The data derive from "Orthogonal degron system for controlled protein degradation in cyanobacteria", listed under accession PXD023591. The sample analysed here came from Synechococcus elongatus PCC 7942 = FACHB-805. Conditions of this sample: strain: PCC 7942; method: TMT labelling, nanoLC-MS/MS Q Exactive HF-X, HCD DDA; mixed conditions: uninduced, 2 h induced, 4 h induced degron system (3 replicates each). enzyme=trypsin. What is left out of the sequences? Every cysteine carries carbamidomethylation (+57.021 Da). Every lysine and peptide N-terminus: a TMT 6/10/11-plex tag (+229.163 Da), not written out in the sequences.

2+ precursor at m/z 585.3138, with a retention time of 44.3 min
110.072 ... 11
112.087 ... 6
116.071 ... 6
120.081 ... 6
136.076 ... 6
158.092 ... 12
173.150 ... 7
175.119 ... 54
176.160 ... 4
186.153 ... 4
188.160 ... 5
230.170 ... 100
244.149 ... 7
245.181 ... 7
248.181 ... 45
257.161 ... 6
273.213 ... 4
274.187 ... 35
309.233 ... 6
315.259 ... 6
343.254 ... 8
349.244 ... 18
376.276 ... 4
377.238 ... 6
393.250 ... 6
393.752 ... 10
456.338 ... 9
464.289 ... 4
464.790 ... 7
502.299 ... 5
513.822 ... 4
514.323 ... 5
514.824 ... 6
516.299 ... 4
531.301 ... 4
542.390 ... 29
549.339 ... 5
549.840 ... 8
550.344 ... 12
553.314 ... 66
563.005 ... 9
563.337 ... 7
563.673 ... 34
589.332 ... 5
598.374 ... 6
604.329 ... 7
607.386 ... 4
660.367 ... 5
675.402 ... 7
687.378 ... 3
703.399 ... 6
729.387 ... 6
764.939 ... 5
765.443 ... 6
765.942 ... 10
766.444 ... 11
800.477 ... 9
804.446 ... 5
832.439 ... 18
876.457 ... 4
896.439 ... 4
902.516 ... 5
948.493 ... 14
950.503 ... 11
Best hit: FGM(+15.99)SVEVR
How sure: very high
Modified residues: oxidation on M3
Chemical formula: C48[13C]4H85N12[15N]O15S
Share of listed intensity explained: 48%
Backbone bonds with an ion: 5 of 7
Observed mass: 1168.613 Da
Residues the ladder does not order: G2-M3, V5-E6
Explained peaks:
whole tag 230.170
precursor-CH4SO²⁺ 553.314
y1 175.119
y2 274.187
a1 349.244
b6-CH4SO 832.439
y1-NH3 158.092
b4-CH4SO 604.329
Imm-F 120.081
y2-NH3 257.161
Imm-R-NH3 112.087
y7-CH4SO 729.387
b5-CH4SO 703.399
b1 377.238
y5 589.332
y4 502.299
b6 896.439